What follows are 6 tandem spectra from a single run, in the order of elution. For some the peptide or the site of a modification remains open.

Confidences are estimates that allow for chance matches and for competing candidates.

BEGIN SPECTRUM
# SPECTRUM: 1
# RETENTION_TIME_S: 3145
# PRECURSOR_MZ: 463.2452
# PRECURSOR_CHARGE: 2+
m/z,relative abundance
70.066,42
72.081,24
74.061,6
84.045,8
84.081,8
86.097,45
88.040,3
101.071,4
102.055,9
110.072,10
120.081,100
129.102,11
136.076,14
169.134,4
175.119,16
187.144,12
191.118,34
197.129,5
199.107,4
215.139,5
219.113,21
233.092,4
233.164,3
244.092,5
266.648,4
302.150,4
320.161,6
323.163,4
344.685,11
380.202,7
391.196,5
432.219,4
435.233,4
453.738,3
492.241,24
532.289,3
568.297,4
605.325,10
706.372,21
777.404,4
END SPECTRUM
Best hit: FATLTSER with an M+1 precursor
Confidence: very strong, 99%
Lower-ranked matches: none
Molecular formula: C40H65N11O14
Theoretical neutral mass: 923.4712 Da
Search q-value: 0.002
Fragment matches: 74.061 is immonium T, 84.045 is immonium E-H2O, 86.097 is immonium L/I, 102.055 is immonium E, 120.081 is immonium F, 175.119 is y1, 187.144 is internal TL-CO, 191.118 is a2, 197.129 is internal TL-H2O, 215.139 is internal TL, 219.113 is b2, 302.150 is b3-H2O, 320.161 is b3, 344.685 is y6-H2O^2, 380.202 is y7-H2O^2, 391.196 is y3, 453.738 is parent-H2O^2, 492.241 is y4, 605.325 is y5, 706.372 is y6, 777.404 is y7

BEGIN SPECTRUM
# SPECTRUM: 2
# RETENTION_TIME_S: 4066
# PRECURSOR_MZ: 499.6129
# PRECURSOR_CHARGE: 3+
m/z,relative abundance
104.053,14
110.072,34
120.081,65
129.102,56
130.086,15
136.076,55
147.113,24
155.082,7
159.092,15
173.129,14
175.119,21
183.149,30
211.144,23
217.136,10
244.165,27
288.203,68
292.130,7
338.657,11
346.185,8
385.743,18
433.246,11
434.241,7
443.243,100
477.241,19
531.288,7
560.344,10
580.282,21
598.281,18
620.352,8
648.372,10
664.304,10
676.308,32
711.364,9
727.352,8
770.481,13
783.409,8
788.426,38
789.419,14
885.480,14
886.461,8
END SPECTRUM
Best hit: unassigned

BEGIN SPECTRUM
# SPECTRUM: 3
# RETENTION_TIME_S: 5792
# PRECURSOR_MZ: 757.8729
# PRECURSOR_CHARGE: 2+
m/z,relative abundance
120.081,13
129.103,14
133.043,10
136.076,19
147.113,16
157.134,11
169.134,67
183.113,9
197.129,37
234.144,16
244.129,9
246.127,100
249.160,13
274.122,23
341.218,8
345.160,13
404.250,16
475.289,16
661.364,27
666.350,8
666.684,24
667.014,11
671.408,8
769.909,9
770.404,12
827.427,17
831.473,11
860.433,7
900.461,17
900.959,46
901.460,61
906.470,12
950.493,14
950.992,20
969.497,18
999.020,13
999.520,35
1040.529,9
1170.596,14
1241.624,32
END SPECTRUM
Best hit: C[+57.0215]LANGAN[-17.0265]GIWAGLSK
Confidence: moderate, 65%
Lower-ranked matches: C[+57.0215]LAN[-17.0265]GANGIWAGLSK (very weak, 5%); anything else (very weak, 30%)
Fragment matches, assuming the first: 129.103 is y1-H2O, 133.043 is a1, 147.113 is y1, 234.144 is y2, 246.127 is a2, 274.122 is b2, 345.160 is b3, 404.250 is y4, 475.289 is y5, 661.364 is y6, 831.473 is y8, 999.520 is y10, 1170.596 is y12, 1241.624 is y13

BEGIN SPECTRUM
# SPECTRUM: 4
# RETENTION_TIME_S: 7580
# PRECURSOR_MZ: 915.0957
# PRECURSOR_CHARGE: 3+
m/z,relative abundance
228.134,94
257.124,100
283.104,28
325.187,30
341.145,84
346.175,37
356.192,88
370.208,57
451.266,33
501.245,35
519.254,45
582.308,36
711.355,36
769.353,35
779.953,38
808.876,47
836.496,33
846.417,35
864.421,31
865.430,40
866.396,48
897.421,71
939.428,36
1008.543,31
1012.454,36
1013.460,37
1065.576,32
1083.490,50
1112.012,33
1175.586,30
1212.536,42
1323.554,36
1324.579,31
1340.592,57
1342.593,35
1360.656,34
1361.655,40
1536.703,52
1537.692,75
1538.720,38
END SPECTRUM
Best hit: VQQYPFTPDQ[+0.9840]PVQEADWEMYLR with an M+2 precursor
Confidence: weak, 40%
Lower-ranked matches: VQQYPFTPDQPVQEADWEMYLR with an M+3 precursor (very weak, 25%); VQQYPFTPDQPVQ[+0.9840]EADWEMYLR with an M+2 precursor (very weak, 20%)
Fragment matches, assuming the first: 228.134 is b2, 257.124 is internal QQ, 325.187 is internal PVQ, 346.175 is internal PFT, 356.192 is b3, 451.266 is y3, 501.245 is b4-H2O, 519.254 is b4, 582.308 is y4, 711.355 is y5, 846.417 is b7-H2O, 864.421 is b7, 865.430 is b7 isotope, 897.421 is y6, 939.428 is y15^2, 1012.454 is y7, 1013.460 is y7 isotope, 1083.490 is y8, 1112.012 is y18^2, 1212.536 is y9, 1323.554 is y10-NH3, 1340.592 is y10, 1536.703 is y12

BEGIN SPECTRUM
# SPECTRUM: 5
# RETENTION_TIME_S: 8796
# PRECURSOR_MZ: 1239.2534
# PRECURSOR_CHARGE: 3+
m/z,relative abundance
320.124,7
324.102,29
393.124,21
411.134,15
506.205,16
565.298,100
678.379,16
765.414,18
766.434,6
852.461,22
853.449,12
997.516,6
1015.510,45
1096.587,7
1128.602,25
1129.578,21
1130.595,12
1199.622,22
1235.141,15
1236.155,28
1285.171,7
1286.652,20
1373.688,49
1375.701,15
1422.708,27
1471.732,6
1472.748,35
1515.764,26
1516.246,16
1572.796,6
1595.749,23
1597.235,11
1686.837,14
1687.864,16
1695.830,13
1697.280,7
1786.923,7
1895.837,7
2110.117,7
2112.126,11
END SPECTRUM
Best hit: YC[+57.0215]SLC[+57.0215]SVC[+57.0215]DVAC[+57.0215]KPGGIVDVVSSAIYSSLPSFSK with an M+3 precursor
Confidence: strong, 90%
Lower-ranked matches: none
Molecular formula: C160H254N40O53S4
Theoretical neutral mass: 3711.7293 Da
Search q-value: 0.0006
Fragment matches: 324.102 is b2, 393.124 is b3-H2O, 411.134 is b3, 506.205 is b4-H2O, 565.298 is y5, 678.379 is y6, 765.414 is y7, 852.461 is y8, 997.516 is y9-H2O, 1015.510 is y9, 1128.602 is y10, 1199.622 is y11, 1235.141 is y24^2, 1286.652 is y12, 1373.688 is y13, 1471.732 is y28^2, 1472.748 is y14, 1686.837 is y16, 2110.117 is y21

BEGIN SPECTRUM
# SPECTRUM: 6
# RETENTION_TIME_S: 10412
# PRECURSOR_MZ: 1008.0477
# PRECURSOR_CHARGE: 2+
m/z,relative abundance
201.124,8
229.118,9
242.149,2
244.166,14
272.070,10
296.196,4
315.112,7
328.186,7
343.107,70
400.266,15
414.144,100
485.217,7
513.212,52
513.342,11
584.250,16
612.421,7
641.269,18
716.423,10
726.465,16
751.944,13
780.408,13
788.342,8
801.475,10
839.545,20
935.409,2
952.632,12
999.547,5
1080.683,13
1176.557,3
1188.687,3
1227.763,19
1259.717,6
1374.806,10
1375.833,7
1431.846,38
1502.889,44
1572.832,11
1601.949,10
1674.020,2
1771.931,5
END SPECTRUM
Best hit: C[+39.9949]GAAAVAGFFQILNVLRPK
Confidence: moderate, 70%
Lower-ranked matches: anything else (very weak, 30%)
Fragment matches: 242.149 is internal QI, 244.166 is y2, 272.070 is b3, 315.112 is a4, 343.107 is b4, 400.266 is y3, 414.144 is b5, 485.217 is a6, 513.212 is b6, 513.342 is y4, 584.250 is b7, 612.421 is y5, 641.269 is b8, 716.423 is y12^2, 726.465 is y6, 751.944 is y13^2, 788.342 is b9, 801.475 is y14^2, 839.545 is y7, 935.409 is b10, 952.632 is y8, 999.547 is parent-NH3^2, 1080.683 is y9, 1176.557 is b12, 1227.763 is y10, 1374.806 is y11, 1431.846 is y12, 1502.889 is y13, 1601.949 is y14, 1771.931 is b17

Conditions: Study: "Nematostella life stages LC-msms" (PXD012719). Source species: Nematostella vectensis. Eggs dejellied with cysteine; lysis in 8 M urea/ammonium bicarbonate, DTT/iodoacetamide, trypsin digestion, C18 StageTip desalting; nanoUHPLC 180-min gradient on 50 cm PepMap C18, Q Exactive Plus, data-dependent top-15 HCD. The protease used was trypsin. Frag. method: HCD.